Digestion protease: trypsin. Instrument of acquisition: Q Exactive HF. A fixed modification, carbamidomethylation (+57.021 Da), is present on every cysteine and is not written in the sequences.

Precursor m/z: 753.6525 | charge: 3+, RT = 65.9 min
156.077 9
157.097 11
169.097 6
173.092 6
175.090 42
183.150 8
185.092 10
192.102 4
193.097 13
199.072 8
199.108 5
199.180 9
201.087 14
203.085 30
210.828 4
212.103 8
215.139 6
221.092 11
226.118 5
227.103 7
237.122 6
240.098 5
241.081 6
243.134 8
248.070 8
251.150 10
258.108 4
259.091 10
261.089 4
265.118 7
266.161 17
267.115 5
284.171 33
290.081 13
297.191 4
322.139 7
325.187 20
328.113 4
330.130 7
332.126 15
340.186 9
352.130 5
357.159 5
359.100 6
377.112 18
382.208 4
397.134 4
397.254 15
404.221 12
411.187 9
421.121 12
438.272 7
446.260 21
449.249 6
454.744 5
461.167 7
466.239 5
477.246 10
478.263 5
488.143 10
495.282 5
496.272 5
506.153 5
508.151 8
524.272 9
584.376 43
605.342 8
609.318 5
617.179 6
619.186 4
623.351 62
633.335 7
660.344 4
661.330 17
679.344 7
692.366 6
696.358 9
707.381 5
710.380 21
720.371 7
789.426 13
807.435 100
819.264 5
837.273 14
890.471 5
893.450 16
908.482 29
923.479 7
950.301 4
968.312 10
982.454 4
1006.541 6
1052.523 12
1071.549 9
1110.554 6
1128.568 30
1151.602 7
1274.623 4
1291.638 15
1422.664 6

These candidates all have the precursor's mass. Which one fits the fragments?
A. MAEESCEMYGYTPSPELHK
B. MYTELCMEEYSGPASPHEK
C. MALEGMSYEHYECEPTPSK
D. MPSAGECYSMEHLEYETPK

A - MAEESCEMYGYTPSPELHK.

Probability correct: 99%
Interpreted peaks:
ion	m/z
int PS-CO	157.097
int AE-CO	173.092
a2+	175.090
int PS	185.092
int YG-CO	193.097
int TP	199.108
int AE	201.087
b2+	203.085
int EL-CO	215.139
int YG	221.092
int PE	227.103
int YT-CO	237.122
int EE-H2O	241.081
int EL	243.134
int SC	248.070
int LH	251.150
int EE	259.091
int EM	261.089
int YT	265.118
y2-H2O+	266.161
y2+	284.171
int CE	290.081
int GYT	322.139
int AEE	330.130
b3+	332.126
int PEL	340.186
int MYG	352.130
int ESC-H2O	359.100
int ESC	377.112
y3+	397.254
y7++	404.221
int PSPE	411.187
int CEM	421.121
y8++	454.744
b4+	461.167
int PELH	477.246
int EESC	506.153
int SCEM	508.151
int PSPEL	524.272
y5-H2O+	605.342
y5+	623.351
int PSPELH	661.330
y6-H2O+	692.366
y6+	710.380
y7-H2O+	789.426
y7+	807.435
b7-H2O+	819.264
b7+	837.273
y8-H2O+	890.471
y8+	908.482
b8-H2O+	950.301
b8+	968.312
y9+	1071.549
y10-H2O+	1110.554
y10+	1128.568
y11+	1291.638
y12+	1422.664